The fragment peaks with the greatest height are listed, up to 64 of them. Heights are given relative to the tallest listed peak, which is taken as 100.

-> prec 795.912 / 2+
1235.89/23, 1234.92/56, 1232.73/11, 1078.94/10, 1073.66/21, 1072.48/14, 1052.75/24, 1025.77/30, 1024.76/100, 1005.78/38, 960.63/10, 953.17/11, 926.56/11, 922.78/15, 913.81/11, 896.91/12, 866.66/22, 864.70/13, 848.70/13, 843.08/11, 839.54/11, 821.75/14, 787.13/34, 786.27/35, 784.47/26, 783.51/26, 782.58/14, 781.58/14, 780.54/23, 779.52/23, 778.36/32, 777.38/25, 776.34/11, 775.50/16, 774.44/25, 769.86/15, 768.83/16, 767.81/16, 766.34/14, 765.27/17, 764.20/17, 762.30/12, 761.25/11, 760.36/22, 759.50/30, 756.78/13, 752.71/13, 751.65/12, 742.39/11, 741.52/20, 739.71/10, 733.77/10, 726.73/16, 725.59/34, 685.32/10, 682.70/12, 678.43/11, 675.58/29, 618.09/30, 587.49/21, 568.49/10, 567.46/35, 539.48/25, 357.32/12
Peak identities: y9+ at 1024.76 | y11+ at 1234.92 | b6+ at 567.46 | y6+ at 725.59 | y11++ at 618.09 | y9+ isotope at 1025.77 | y12++ at 675.58 | y5+ at 539.48 | b10+ at 1052.75 | y11+ isotope at 1235.89 | b9+ at 866.66 | y6+ isotope at 726.73 | b9-H2O+ at 848.70 | b8+ at 751.65 | b4+ at 357.32 | b6+ isotope at 568.49
Call: AGIDPLPSDWPPTPK (prob. 0.99)
PTMs: none
Formula: C74H111N17O22
Monoisotopic mass: 1589.8090 Da
Intensity explained: 37%
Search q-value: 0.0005
Neutral mass: 1589.809 Da

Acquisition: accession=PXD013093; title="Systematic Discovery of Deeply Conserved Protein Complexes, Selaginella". The sample comes from Selaginella moellendorffii. Sample conditions: run type: fraction series; material: green tissue; extract: native protein extract, size exclusion chromatography; fraction: SEC fraction 23. The peptides result from digestion with trypsin. Which instrument? Orbitrap Fusion Lumos. The fragment scans are low resolution (about ±0.5 m/z).